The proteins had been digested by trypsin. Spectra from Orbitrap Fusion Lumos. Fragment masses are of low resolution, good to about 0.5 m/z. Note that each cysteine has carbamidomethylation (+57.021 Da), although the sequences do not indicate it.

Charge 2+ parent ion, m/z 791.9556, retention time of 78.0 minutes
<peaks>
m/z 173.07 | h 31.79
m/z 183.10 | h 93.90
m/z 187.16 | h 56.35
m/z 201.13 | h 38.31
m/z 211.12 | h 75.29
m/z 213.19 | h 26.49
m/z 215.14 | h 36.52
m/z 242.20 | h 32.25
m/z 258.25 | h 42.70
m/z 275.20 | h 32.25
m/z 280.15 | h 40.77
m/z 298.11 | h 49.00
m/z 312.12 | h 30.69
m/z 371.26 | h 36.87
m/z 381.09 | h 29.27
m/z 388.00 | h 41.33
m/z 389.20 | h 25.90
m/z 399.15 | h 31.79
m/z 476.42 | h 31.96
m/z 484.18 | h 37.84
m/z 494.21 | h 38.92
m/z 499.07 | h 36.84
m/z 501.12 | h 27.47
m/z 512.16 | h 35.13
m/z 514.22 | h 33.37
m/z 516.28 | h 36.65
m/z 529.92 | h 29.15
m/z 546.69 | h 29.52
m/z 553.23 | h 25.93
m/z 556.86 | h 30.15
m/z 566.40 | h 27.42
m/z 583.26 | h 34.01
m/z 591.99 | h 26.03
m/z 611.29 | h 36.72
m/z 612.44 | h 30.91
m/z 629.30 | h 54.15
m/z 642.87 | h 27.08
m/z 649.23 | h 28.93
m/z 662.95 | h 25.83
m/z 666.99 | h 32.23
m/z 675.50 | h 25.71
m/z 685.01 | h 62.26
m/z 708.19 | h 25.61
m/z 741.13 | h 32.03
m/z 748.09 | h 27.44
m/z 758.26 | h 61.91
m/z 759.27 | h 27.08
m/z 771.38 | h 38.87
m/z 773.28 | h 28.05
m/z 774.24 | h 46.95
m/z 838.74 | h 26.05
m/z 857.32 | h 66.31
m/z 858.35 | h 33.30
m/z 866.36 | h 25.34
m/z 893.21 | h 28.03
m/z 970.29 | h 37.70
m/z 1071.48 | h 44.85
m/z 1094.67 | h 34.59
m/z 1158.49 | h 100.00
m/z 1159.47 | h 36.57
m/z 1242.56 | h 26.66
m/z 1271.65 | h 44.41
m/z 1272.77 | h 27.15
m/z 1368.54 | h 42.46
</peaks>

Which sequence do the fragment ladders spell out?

Charge 2+ and m/z 791.9556 put the neutral mass of the precursor at 1581.897 Da.

y series read C-terminus first; origin at water plus a proton (19.018):
y2 275.20: +256.18 = tentatively K/Q + K/Q
y3 388.00: +112.80 = L/I
y4 516.28: +128.28 = K/Q
y5 629.30: +113.02 = L/I
y6 758.26: +128.96 = E
y7 857.32: +99.06 = V
y8 970.29: +112.97 = L/I
y9 1071.48: +101.19 = T
y10 1158.49: +87.01 = S
y11 1271.65: +113.16 = L/I
y12 1368.54: +96.89 = P
From the end of the y ladder to the whole peptide (MH+): 214.36 = a gap consistent with D + V, or L/I + T

In the b series, reading runs from the N-terminus and begins at a proton (1.007):
b2 215.14: +214.13 = a gap consistent with D + V, or L/I + T
b3 312.12: +96.98 = P
b5 512.16: +200.04 = a gap consistent with A + E, or L/I + S, or T + V

Partial sequence: <214.13>PLSTLVEL(K/Q)L<256.18>. I and L are not distinguished.

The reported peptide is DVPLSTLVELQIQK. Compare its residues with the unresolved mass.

DV weighs 214.095, for the gap of 214.13.
QK weighs 256.154, for the gap of 256.18.
The whole peptide comes to 1581.898 Da, against 1581.897 measured.

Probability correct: 0.99
Fragment matches: 1158.49 -> y10 | 857.32 -> y7 | 685.01 -> y12++ | 758.26 -> y6 | 629.30 -> y5 | 1071.48 -> y9 | 1271.65 -> y11 | 1368.54 -> y12 | 388.00 -> y3 | 970.29 -> y8 | 611.29 -> y5-H2O | 516.28 -> y4 | 1159.47 -> y10 M+1 | 215.14 -> b2 | 512.16 -> b5 | 858.35 -> y7 M+1 | 275.20 -> y2 | 312.12 -> b3 | 1272.77 -> y11 M+1 | 759.27 -> y6 M+1 | 708.19 -> b7-H2O